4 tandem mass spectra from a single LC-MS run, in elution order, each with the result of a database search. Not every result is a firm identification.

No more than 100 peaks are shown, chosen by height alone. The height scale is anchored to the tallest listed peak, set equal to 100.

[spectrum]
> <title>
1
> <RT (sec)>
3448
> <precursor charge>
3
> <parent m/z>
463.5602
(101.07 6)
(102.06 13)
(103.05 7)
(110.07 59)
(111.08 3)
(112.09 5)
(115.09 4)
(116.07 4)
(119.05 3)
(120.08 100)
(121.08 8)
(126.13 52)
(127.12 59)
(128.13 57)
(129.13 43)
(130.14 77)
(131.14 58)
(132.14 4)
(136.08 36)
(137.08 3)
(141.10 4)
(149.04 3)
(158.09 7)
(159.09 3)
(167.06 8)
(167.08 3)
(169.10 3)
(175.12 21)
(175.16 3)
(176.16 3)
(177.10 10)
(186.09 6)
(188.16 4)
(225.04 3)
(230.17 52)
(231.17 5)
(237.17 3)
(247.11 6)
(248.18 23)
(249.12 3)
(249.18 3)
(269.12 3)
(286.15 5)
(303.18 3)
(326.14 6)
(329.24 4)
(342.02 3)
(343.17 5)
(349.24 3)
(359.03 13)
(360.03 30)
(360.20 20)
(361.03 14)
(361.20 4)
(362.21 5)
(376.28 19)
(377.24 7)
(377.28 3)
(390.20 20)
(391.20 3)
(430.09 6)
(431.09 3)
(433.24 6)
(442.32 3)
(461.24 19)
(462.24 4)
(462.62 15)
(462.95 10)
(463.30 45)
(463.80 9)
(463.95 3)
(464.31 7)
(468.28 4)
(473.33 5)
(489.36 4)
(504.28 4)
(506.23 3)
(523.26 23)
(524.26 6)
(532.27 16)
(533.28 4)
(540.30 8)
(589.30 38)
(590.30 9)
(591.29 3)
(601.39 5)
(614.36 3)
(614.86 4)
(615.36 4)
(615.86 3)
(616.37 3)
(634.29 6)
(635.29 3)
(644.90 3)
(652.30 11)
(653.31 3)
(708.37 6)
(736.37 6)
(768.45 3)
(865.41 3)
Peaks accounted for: 175.12 is y_1, 303.18 is y_2, 360.20 is y_3, 523.26 is y_4, 652.30 is y_5, 390.20 is b_1, 461.24 is b_2, 532.27 is b_3, 589.30 is b_4, 736.37 is b_5, 865.41 is b_6, 158.09 is y_1-NH3, 286.15 is y_2-NH3, 343.17 is y_3-NH3, 506.23 is y_4-NH3, 634.29 is y_5-H2O, 362.21 is a_1, 433.24 is a_2, 504.28 is a_3, 708.37 is a_5, 186.09 is int GQ, 101.07 is immonium Q, 102.06 is immonium E, 112.09 is immonium R-NH3, 120.08 is immonium F, 136.08 is immonium Y, 230.17 is intact tag, 126.13 is tag reporter, 127.12 is tag reporter, 128.13 is tag reporter, 129.13 is tag reporter, 130.14 is tag reporter, 131.14 is tag reporter, 121.08 is immonium F M+1, 132.14 is tag reporter M+1, 137.08 is immonium Y M+1, 231.17 is intact tag M+1, 361.20 is y_3 M+1, 391.20 is b_1 M+1, 462.24 is b_2 M+1, 524.26 is y_4 M+1, 533.28 is b_3 M+1, 590.30 is b_4 M+1, 635.29 is y_5-H2O M+1, 653.31 is y_5 M+1
Peptide call: (+229.16)-C(+57.02)AAGFEYGQR via the M+1 peak
Conf.: 99%
Chemical formula: C57[13C]4H91N16[15N]O18S
Protein: Complement factor H (CFH, Q28085)
Location: 237-246

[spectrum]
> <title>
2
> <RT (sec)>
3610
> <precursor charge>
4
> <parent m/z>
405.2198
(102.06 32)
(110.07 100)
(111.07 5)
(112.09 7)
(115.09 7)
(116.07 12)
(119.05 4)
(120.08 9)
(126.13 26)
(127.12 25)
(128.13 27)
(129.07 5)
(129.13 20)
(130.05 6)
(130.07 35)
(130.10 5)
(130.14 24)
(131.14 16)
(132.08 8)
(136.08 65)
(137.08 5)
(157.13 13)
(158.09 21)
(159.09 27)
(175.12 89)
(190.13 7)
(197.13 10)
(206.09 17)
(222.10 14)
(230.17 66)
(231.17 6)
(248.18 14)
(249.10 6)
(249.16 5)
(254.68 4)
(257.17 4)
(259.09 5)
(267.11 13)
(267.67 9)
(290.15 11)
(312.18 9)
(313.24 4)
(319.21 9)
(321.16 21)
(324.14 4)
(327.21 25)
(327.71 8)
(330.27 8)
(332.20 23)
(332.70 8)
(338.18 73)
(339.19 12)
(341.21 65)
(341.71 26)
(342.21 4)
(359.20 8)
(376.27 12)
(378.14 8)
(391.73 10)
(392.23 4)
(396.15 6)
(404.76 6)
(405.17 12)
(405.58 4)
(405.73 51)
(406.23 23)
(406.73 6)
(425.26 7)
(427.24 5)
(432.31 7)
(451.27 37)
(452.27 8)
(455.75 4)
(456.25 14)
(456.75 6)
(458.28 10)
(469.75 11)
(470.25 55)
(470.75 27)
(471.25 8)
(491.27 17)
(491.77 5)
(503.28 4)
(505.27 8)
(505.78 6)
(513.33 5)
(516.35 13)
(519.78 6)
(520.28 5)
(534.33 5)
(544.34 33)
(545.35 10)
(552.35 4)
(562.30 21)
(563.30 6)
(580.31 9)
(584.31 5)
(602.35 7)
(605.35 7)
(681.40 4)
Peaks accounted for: 175.12 is y_1, 338.18 is y_2, 451.27 is y_3, 580.31 is y_4, 544.34 is b_2, 341.21 is b_3^2, 470.25 is b_5^2, 519.78 is b_6^2, 158.09 is y_1-NH3, 321.16 is y_2-NH3, 562.30 is y_4-H2O, 332.20 is b_3-H2O^2, 330.27 is a_1, 516.35 is a_2, 249.10 is int HE-H2O, 259.09 is int EE, 267.11 is int HE, 324.14 is int WH, 378.14 is int HEE-H2O, 396.15 is int HEE, 102.06 is immonium E, 110.07 is immonium H, 112.09 is immonium R-NH3, 136.08 is immonium Y, 159.09 is immonium W, 230.17 is intact tag, 126.13 is tag reporter, 127.12 is tag reporter, 128.13 is tag reporter, 129.13 is tag reporter, 130.14 is tag reporter, 131.14 is tag reporter, 111.07 is immonium H M+1, 137.08 is immonium Y M+1, 231.17 is intact tag M+1, 332.70 is b_3-H2O^2 M+1, 339.19 is y_2 M+1, 341.71 is b_3^2 M+1, 342.21 is b_3^2 M+2, 452.27 is y_3 M+1, 470.75 is b_5^2 M+1, 471.25 is b_5^2 M+2, 520.28 is b_6^2 M+1, 545.35 is b_2 M+1, 563.30 is y_4-H2O M+1
Peptide call: K(+229.16)WHEEVEIYR
Conf.: 85%
Alternatives: (+229.16)-KWHEEVEIYR [10%]
The doubt is over which residue is modified.
Chemical formula: C72[13C]4H113N18[15N]O20
Protein: Apolipoprotein A-I (APOA1, P15497)
Location: 130-139

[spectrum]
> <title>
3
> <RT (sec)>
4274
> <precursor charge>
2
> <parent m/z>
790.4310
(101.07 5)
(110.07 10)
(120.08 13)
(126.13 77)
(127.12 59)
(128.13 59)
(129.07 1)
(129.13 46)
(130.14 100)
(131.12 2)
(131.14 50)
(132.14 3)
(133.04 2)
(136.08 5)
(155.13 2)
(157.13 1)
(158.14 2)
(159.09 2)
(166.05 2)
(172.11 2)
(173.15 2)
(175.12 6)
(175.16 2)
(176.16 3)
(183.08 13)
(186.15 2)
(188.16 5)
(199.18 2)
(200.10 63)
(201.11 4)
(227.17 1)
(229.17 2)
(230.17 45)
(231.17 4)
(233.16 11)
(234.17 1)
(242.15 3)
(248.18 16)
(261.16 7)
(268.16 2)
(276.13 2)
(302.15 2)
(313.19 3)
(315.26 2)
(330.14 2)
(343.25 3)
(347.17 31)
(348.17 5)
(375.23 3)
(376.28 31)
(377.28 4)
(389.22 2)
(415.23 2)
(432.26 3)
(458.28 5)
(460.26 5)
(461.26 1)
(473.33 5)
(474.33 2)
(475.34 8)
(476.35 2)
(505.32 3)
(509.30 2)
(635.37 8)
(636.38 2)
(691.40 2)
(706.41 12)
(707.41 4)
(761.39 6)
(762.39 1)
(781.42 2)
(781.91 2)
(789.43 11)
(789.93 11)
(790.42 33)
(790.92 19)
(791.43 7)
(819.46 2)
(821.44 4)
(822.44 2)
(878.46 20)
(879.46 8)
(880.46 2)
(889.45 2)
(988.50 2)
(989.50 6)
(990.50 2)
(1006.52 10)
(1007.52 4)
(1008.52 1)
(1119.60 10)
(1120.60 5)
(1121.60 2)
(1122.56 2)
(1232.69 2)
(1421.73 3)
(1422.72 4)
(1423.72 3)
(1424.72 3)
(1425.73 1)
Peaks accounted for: 376.28 is y_1, 505.32 is y_2, 691.40 is y_3, 819.46 is y_4, 1122.56 is y_7, 343.25 is b_1, 458.28 is b_2, 761.39 is b_5, 889.45 is b_6, 315.26 is a_1, 781.42 is precursor-H2O^2, 781.91 is precursor-NH3^2, 790.42 is precursor^2, 101.07 is immonium Q, 159.09 is immonium W, 230.17 is intact tag, 126.13 is tag reporter, 127.12 is tag reporter, 128.13 is tag reporter, 129.13 is tag reporter, 130.14 is tag reporter, 131.14 is tag reporter, 132.14 is tag reporter M+1, 231.17 is intact tag M+1, 377.28 is y_1 M+1, 762.39 is b_5 M+1, 790.92 is precursor^2 M+1, 791.43 is precursor^2 M+2
Peptide call: (+229.16)-LDSTDQWEK(+229.16)
Conf.: 60%
Alternatives: something else [40%]

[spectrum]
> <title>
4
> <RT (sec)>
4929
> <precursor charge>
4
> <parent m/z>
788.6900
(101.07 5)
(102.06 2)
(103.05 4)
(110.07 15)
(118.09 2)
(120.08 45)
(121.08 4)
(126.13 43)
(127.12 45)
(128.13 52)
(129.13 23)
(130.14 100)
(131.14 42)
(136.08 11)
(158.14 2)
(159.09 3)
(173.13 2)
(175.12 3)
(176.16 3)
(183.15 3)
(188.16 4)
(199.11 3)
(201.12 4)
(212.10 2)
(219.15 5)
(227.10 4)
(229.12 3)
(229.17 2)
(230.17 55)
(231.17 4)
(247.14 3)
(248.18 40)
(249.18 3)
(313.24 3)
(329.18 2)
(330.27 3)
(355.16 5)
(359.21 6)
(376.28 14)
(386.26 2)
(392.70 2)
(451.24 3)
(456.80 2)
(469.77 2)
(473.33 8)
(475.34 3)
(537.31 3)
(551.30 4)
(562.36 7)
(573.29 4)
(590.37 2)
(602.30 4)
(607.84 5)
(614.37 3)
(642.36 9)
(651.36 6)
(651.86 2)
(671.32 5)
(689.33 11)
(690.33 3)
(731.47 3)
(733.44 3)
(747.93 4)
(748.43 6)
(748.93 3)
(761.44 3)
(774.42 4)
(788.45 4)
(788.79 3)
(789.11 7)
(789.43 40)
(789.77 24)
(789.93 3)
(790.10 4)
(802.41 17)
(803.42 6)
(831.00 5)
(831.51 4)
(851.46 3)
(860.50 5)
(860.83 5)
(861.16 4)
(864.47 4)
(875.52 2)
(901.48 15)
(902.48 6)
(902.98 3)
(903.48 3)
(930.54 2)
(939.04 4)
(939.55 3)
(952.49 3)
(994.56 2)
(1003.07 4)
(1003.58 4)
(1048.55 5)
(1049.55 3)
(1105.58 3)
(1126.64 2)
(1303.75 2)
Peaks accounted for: 118.09 is y_1, 573.29 is y_5, 930.54 is y_6, 1303.75 is y_9, 831.00 is y_10^2, 939.04 is y_12^2, 1003.07 is y_13^2, 602.30 is b_3, 689.33 is b_4, 802.41 is b_5, 901.48 is b_6, 1048.55 is b_7, 860.50 is b_16^3, 201.12 is y_2-H2O, 329.18 is y_3-H2O, 994.56 is y_13-NH3^2, 671.32 is b_4-H2O, 774.42 is a_5, 355.16 is int PEQ, 731.47 is int K(+229.16)PIY, 101.07 is immonium Q, 102.06 is immonium E, 120.08 is immonium F, 136.08 is immonium Y, 230.17 is intact tag, 126.13 is tag reporter, 127.12 is tag reporter, 128.13 is tag reporter, 129.13 is tag reporter, 130.14 is tag reporter, 131.14 is tag reporter, 121.08 is immonium F M+1, 231.17 is intact tag M+1, 690.33 is b_4 M+1, 803.42 is b_5 M+1, 831.51 is y_10^2 M+1, 860.83 is b_16^3 M+1, 861.16 is b_16^3 M+2, 902.48 is b_6 M+1, 939.55 is y_12^2 M+1, 1003.58 is y_13^2 M+1, 1049.55 is b_7 M+1
Peptide call: (+229.16)-NEESLVFVQTDK(+229.16)PIYK(+229.16)PEQTV
Conf.: 99%
Chemical formula: C135[13C]12H234N29[15N]3O43
Protein: Alpha-2-macroglobulin (A2M, Q7SIH1)
Location: 124-144

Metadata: The sample is from Bos taurus. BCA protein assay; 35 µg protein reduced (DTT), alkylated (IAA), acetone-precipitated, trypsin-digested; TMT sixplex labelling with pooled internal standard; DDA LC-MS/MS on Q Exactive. The sample: material: serum. The digest was prepared with trypsin. Mass spectrometer: Q Exactive.